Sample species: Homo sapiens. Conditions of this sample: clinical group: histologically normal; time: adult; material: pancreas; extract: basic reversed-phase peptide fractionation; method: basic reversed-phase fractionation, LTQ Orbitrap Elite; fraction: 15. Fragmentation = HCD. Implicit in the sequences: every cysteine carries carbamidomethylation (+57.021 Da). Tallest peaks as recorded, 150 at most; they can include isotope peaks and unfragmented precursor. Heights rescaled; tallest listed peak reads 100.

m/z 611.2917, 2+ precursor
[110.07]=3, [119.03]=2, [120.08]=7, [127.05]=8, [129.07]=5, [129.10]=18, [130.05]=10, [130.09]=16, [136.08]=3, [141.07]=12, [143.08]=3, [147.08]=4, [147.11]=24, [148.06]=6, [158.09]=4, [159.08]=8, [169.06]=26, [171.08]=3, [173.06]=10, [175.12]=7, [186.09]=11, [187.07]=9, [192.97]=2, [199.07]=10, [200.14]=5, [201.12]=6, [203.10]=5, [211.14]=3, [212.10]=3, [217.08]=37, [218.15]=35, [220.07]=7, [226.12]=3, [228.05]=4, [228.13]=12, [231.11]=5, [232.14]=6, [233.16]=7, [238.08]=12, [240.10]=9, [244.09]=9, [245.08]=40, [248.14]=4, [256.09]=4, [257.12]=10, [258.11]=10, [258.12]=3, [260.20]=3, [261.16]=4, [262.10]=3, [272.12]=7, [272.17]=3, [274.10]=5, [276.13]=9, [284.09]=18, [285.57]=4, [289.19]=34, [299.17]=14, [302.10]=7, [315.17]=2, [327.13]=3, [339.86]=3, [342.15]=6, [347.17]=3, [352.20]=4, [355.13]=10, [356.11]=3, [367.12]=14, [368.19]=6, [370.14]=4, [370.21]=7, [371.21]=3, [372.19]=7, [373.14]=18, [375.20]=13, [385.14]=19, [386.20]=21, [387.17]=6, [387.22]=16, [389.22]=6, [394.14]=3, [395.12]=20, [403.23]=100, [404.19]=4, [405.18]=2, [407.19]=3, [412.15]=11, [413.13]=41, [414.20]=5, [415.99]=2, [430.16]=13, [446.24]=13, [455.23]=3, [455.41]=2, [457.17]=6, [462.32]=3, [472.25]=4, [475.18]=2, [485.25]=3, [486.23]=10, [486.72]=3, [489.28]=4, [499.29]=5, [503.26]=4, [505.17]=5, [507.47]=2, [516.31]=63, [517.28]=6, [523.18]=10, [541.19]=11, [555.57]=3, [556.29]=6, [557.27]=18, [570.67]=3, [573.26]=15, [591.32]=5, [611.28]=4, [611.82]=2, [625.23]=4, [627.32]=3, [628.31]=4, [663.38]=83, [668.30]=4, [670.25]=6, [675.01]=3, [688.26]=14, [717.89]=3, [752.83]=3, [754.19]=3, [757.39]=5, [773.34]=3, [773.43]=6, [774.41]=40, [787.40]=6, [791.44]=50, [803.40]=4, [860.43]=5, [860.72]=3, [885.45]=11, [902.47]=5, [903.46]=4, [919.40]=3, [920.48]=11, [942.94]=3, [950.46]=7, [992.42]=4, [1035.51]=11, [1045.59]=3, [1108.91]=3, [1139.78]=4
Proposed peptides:
1. EGN[Deamidated]EQFINAAK (confidence 0.99)
Modified residues: deamidation on N3 | Molecular formula: C52H80N14O20 | Bond coverage: 9 of 10 | Observed mass: 1220.569 Da
Ion assignments:
immonium F	120.08
y1-H2O	129.10
y1-NH3	130.09
internal-AA	143.08
y1	147.11
internal-NA-CO	158.09
a2	159.08
b2-H2O	169.06
internal-GN[Deamidated]	173.06
internal-NA	186.09
b2	187.07
y2-H2O	200.14
y2-NH3	201.12
internal-N[Deamidated]E-CO	217.08
y2	218.15
internal-IN	228.13
internal-FI-CO	233.16
internal-EQ-H2O	240.10
internal-N[Deamidated]E	245.08
internal-QF-CO	248.14
internal-NAA	257.12
internal-EQ	258.11
internal-FI	261.16
a3	274.10
internal-QF	276.13
b3-H2O	284.09
y3	289.19
internal-INA	299.17
b3	302.10
internal-N[Deamidated]EQ-H2O	355.13
internal-INAA	370.21
internal-INAA 13C	371.21
internal-N[Deamidated]EQ	373.14
internal-FIN	375.20
y4-NH3	386.20
internal-EQF-H2O	387.17
internal-QFI	389.22
y4	403.23
internal-EQF	405.18
b4-H2O	413.13
internal-GN[Deamidated]EQ	430.16
internal-FINA	446.24
y5-NH3	499.29
internal-QFIN	503.26
y5	516.31
b5-H2O	541.19
y6	663.38
b6-H2O	688.26
y7-NH3	774.41
y7	791.44
y8-H2O	902.47
y8-NH3	903.46
y8	920.48
y9	1035.51